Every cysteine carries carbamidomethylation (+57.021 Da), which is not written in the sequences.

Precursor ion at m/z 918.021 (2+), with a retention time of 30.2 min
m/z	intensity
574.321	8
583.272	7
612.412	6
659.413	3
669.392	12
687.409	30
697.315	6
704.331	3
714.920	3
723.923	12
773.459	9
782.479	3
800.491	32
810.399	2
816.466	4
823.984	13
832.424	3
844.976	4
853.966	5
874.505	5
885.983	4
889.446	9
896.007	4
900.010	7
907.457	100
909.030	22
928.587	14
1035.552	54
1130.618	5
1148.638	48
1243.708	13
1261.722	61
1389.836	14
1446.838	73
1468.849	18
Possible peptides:
#1 STTVGKLLKPLNSEYGK [0.99]
Elemental formula: C82H139N21O26 | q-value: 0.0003 | From protein: Photosystem II reaction center protein H (psbH, P56780) | Taxon: Arabidopsis thaliana | Neutral mass: 1834.027 Da | Order not fixed by the main ion series: S13-E14
Labelled peaks:
y8	907.457
y13	1446.838
y11	1261.722
y9	1035.552
y10	1148.638
b8	800.491
b7	687.409
precursor-H2O^2	909.030
b14	1468.849
y12	1389.836
b9	928.587
y11-H2O	1243.708
y15^2	823.984
y13^2	723.923
b7-H2O	669.392
y14^2	773.459
y8-H2O	889.446
b6	574.321
y5	583.272
y6	697.315
y16^2	874.505
y10-H2O	1130.618
b16^2	844.976
b15^2	816.466
b8-H2O	782.479
y13-H2O^2	714.920
a7	659.413
internal-PLNSEY	704.331
y7	810.399

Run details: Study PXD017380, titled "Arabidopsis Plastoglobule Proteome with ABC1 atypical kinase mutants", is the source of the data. The sample material stems from Arabidopsis thaliana. Cleaved with trypsin. Which instrument? Q Exactive.